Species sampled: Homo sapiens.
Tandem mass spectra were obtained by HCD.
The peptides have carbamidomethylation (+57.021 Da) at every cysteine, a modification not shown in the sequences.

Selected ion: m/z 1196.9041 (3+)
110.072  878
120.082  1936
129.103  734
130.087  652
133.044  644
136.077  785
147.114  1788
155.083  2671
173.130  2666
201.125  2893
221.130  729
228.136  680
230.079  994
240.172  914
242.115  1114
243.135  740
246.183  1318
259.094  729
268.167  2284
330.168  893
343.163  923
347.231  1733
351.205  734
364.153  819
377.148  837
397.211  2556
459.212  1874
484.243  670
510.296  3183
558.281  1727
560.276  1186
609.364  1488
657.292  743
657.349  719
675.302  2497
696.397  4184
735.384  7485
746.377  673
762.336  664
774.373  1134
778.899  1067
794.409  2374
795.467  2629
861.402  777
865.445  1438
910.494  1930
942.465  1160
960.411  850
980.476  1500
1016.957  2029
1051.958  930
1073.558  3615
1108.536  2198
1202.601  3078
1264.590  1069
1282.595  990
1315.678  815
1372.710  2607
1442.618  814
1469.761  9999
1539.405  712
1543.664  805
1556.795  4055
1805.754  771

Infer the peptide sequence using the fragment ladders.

The neutral mass of the precursor (m/z 1196.9041, 3+) is 3587.690 Da.

Reading the y ions from the C-terminus, with water plus a proton (19.018) as the start:
y1 147.114: +128.096 = K
y2 246.183: +99.069 = V
y3 347.231: +101.048 = T
y4 510.296: +163.065 = Y
y5 609.364: +99.068 = V
y6 696.397: +87.033 = S
y7 795.467: +99.070 = V
y8 910.494: +115.027 = a gap consistent with D
y9 1073.558: +163.064 = Y
y10 1202.601: +129.043 = E
y11 1315.678: +113.077 = L/I
y12 1372.710: +57.032 = G
y13 1469.761: +97.051 = P
y14 1556.795: +87.034 = S
From: last y ion; to: whole peptide (MH+); difference: 2031.90 = an open gap

Beginning at a proton (1.007), read the b ions from the N-terminus:
b2 201.125: +200.118 = a gap consistent with L/I + S, or T + V
b3 330.168: +129.043 = E
b4 459.212: +129.044 = E
b5 558.281: +99.069 = V
b6 657.349: +99.068 = V
b7 794.409: +137.060 = H
b8 865.445: +71.036 = A
b9 980.476: +115.031 = D
b10 1108.536: +128.060 = Q
b12 1282.595: +174.059 = a gap consistent with S + S
b13 1442.618: +160.023 = C(+57.02)

b 1442.618 plus y 1556.795 differs from the neutral mass plus two protons by 590.29 = an open gap

That gives [200.118]EEVVHADQ[174.059]C[590.29]SPGLEY[115.027]VSVYTVK; these steps do not settle the rest. Leu and Ile weigh the same, so both are written L.

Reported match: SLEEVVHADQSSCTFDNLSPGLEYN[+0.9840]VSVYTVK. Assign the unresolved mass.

The gap of 200.118 is SL, calculated 200.116.
The gap of 174.059 is SS, calculated 174.064.
The gap of 590.29 is TFDNL, calculated 590.270.
The gap of 115.027 is N[+0.9840], calculated 115.027.
Calculated mass 3587.661 Da; observed 3587.690 Da.

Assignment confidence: 99%
Fragment assignments: 147.11 = y1+ +K, 246.18 = y2+ +V, 347.23 = y3+ +T, 510.30 = y4+ +Y, 609.36 = y5+ +V, 696.40 = y6+ +S, 795.47 = y7+ +V, 910.49 = y8+ +N[+0.9840], 1073.56 = y9+ +Y, 1202.60 = y10+ +E, 1315.68 = y11+ +L, 1372.71 = y12+ +G, 1469.76 = y13+ +P, 735.38 = y13++, 1556.80 = y14+ +S, 778.90 = y14++, 201.13 = b2+ +SL, 330.17 = b3+ +E, 459.21 = b4+ +E, 558.28 = b5+ +V, 657.35 = b6+ +V, 794.41 = b7+ +H, 865.45 = b8+ +A, 980.48 = b9+ +D, 1108.54 = b10+ +Q, 1282.60 = b12+ +SS, 1442.62 = b13+ +C, 960.41 = b17++, 1016.96 = b18++ +L, 129.10 = y1-H2O+, 130.09 = y1-NH3+, 1264.59 = b12-H2O+, 1051.96 = b19-NH3++, 173.13 = a2+, 155.08 = internal-PG, 228.14 = internal-NL, 230.08 = internal-DN, 242.12 = internal-SPG, 243.14 = internal-LE, 259.09 = internal-EE, 268.17 = internal-PGL, 343.16 = internal-DNL, 364.15 = internal-TFD, 377.15 = internal-FDN, 397.21 = internal-PGLE, 560.28 = internal-PGLEY, 675.30 = internal-PGLEYN[+0.9840], 110.07 = immonium H, 120.08 = immonium F, 133.04 = immonium C(cam), 136.08 = immonium Y